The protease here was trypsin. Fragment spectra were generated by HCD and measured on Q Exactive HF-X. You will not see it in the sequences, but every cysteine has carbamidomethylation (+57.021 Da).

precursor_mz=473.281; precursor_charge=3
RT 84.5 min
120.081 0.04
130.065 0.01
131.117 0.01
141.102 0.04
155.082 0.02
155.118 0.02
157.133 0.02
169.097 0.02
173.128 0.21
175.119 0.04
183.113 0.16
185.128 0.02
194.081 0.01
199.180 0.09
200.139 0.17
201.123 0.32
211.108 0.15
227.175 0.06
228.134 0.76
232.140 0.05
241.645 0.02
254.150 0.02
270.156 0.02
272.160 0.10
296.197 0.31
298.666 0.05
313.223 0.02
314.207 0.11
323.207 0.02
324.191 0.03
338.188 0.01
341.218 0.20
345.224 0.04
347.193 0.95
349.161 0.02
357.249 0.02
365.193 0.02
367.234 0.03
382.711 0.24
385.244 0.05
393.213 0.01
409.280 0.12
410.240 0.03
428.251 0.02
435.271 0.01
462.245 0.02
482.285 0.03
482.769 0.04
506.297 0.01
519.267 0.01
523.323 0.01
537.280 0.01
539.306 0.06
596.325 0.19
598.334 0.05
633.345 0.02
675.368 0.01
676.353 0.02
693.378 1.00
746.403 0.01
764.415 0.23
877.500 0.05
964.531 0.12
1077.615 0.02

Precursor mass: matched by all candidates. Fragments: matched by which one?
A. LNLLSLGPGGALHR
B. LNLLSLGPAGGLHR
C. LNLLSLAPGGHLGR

C fits best.

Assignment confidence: 99%
Peak labels: y7 693.378, y7++ 347.193, b2 228.134, int. LS 201.123, int. LLS-H2O 296.197, y8++ 382.711, y8 764.415, int. LS-CO 173.128, b3 341.218, y6 596.325, a2 200.139, int. LS-H2O 183.113, b2-NH3 211.108, y10 964.531, int. LLS 314.207, int. SLA 272.160, int. LL-CO 199.180, y5 539.306, int. LL 227.175, y2 232.140, y9 877.500, int. LSLA 385.244, y6++ 298.666, y3 345.224, y10++ 482.769, int. AP-CO 141.102, y1 175.119, b3-NH3 324.191, y4 482.285, y7-NH3 676.353, int. PGGHL 462.245, b3-H2O 323.207, y11 1077.615, int. LA 185.128, int. PGGH 349.161, int. LA-CO 157.133, y5++ 270.156, y4++ 241.645, int. PG 155.082, int. AP 169.097, int. NLLS 428.251, a3 313.223, int. SLA-H2O 254.150, int. GGHL 365.193, int. PGGHLG 519.267, b5-H2O 523.323